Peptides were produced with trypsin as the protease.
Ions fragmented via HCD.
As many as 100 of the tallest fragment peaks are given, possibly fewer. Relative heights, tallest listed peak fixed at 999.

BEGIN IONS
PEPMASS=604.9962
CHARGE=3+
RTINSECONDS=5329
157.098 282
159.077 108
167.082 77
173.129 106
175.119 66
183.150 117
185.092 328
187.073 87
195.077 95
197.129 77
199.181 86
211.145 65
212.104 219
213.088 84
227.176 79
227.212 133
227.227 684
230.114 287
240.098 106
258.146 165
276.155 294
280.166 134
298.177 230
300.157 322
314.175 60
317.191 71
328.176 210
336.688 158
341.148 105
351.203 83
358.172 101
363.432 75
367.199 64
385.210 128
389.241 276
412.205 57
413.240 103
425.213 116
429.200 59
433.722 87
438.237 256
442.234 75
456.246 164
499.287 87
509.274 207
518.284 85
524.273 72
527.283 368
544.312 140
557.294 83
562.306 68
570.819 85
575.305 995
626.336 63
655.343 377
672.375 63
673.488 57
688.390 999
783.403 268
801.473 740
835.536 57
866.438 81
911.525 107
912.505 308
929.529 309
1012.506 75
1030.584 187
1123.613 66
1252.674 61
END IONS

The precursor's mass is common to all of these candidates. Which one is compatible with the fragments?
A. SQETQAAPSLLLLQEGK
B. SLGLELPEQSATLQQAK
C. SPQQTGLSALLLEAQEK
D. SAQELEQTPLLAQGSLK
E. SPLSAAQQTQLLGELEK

Option E. The number of matched b and y ions is 0 for A, 2 for B, 2 for C, 1 for D and 16 for E.

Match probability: 95%
Ion assignments: a2 at 157.10, int SA at 159.08, b2-H2O at 167.08, int PL-CO at 183.15, b2 at 185.09, int GE at 187.07, int LL-CO at 199.18, int PL at 211.15, int QT-H2O at 212.10, int LL at 227.18, int QT at 230.11, y2-H2O at 258.15, y2 at 276.16, b3-H2O at 280.17, b3 at 298.18, int LGE at 300.16, int QQT at 358.17, b4-H2O at 367.20, b4 at 385.21, y3 at 389.24, int LLGE at 413.24, int GELE at 429.20, b5-H2O at 438.24, b5 at 456.25, a6 at 499.29, b6-H2O at 509.27, y4 at 518.28, b6 at 527.28, y5-H2O at 557.29, y10-H2O 2+ at 570.82, y5 at 575.31, b7 at 655.34, y6 at 688.39, b8 at 783.40, y7 at 801.47, b9-H2O at 866.44, y8-H2O at 911.53, y8-NH3 at 912.51, y8 at 929.53, b10 at 1012.51, y9 at 1030.58